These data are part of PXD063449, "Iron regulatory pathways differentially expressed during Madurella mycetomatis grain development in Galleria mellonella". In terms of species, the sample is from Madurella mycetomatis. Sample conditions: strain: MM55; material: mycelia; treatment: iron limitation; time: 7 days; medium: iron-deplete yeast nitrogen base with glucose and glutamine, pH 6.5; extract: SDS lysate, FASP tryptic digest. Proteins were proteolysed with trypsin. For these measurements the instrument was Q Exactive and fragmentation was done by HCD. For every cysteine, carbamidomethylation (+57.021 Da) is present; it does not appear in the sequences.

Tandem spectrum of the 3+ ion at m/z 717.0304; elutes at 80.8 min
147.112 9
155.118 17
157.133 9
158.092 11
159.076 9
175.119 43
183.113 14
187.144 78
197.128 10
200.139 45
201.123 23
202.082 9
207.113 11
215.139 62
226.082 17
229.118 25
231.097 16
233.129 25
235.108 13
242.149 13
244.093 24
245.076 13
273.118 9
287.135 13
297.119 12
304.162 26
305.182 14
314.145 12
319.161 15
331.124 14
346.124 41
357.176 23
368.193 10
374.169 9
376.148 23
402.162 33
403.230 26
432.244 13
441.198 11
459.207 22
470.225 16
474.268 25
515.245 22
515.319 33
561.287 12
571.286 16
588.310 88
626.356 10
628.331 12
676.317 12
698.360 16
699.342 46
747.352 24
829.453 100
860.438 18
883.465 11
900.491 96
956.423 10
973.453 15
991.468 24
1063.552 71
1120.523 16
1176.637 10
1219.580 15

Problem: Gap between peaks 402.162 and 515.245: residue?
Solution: Difference 113.083, in line with leucine or isoleucine (L/I) (residue mass 113.084).

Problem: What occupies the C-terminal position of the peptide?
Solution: Arginine, R.

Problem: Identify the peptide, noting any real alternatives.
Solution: ASNELLTEDIYALQNAVER
ID confidence: 99%

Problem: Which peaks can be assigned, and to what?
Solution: y1-NH3 158.09, b2 159.08, y1 175.12, internal LT-CO 187.14, internal LT-H2O 197.13, internal DI-CO 201.12, internal SN 202.08, internal YA-CO 207.11, internal LT 215.14, internal NE-H2O 226.08, internal DI 229.12, internal TE 231.10, internal YA 235.11, internal LQ 242.15, internal NE 244.09, internal ED 245.08, b3 273.12, y2-NH3 287.14, y2 304.16, internal QNA 314.15, internal SNE 331.12, internal TED 346.12, internal NEL 357.18, a4 374.17, b4 402.16, y3 403.23, internal LTED 459.21, y4 474.27, b5 515.25, y5-NH3 571.29, y5 588.31, b6 628.33, y6-H2O 698.36, y6-NH3 699.34, y7 829.45, y8-NH3 883.47, y8 900.49, b9-NH3 956.42, b9 973.45, y9 1063.55, y10 1176.64

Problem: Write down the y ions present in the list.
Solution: y1, y2, y3, y4, y5, y7, y8, y9 and y10.

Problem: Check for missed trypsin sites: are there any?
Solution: No.

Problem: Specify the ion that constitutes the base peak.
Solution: The signal at m/z 829.453 is annotated y7: the last 7 residues (LQNAVER), charge 1+.

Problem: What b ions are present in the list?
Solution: b2, b3, b4, b5, b6 and b9.